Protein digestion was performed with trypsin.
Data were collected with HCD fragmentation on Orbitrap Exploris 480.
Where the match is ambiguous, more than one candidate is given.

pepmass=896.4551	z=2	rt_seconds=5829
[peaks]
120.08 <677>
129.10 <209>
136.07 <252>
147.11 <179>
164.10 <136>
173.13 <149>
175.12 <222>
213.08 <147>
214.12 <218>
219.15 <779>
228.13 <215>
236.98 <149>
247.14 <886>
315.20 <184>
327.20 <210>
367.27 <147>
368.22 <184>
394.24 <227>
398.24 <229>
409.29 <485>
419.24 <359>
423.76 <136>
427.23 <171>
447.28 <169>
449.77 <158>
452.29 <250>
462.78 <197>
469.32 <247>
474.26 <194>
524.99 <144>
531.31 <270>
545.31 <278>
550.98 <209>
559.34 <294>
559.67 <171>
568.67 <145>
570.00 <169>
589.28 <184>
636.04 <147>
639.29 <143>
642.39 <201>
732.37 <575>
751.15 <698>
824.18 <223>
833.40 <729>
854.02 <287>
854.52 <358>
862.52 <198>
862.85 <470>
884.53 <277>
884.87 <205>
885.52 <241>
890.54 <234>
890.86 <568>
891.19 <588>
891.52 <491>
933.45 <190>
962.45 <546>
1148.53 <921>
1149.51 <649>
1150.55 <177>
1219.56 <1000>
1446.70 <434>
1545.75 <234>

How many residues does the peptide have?
16 residues long.

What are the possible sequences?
{"VFVGGLAWETPTDIMR": "99%"}

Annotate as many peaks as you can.
1219.56 -> y10, 1148.53 -> y9, 247.14 -> b2, 219.15 -> a2, 833.40 -> y7, 120.08 -> imm(F), 732.37 -> y6, 962.45 -> y8, 1446.70 -> y13, 419.24 -> y3, 1545.75 -> y14, 175.12 -> y1, 214.12 -> int. VGG, 228.13 -> int. GGL, 327.20 -> int. VGGL

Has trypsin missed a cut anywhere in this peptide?
It has none.